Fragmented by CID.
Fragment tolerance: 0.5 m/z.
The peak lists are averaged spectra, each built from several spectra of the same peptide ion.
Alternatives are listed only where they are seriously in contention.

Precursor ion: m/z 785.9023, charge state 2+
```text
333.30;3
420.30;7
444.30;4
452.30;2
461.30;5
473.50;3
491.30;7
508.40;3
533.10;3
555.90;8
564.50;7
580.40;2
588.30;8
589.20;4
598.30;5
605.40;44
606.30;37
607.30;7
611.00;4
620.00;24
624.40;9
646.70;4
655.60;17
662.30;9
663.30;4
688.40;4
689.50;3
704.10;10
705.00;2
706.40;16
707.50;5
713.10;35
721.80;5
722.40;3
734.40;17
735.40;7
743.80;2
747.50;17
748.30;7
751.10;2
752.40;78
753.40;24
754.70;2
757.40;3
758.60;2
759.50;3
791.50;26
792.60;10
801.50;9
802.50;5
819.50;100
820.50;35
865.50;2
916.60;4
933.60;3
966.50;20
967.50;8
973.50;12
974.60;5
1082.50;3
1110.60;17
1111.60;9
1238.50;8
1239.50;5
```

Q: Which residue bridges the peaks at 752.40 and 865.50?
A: Gap of 113.10 observed, consistent with residue mass 113.08 for leucine or isoleucine (L/I).

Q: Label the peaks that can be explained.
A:
y3 +ADK	333.30
y4 +Q	461.30
y5 +H	598.30
y7 +PG	752.40
y8 +I	865.50
y9 +T	966.50
b5	605.40
b6 +T	706.40
b7 +I	819.50
b8 +P	916.60
b9 +G	973.50
b10 +H	1110.60
b11^2 +Q	620.00
b12^2 +A	655.60
b13^2 +D	713.10
y4-NH3	444.30
y5-H2O	580.40
y7-H2O	734.40
b5-NH3	588.30
b6-H2O	688.40
b7-H2O	801.50
a7	791.50
b5-NH3 iso1	589.20
b6 iso1	707.50
y7 iso1	753.40
b7 iso1	820.50
y9 iso1	967.50
b9 iso1	974.60
b10 iso1	1111.60

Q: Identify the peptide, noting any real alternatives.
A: RIYGDTIPGHQADK - 99%

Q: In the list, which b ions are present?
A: b5, b6, b7, b8, b9, b10, b11, b12 and b13.

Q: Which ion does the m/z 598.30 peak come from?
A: Ion: y5. m/z: 598.30. Corresponds to the last 5 residues (HQADK), charge 1+.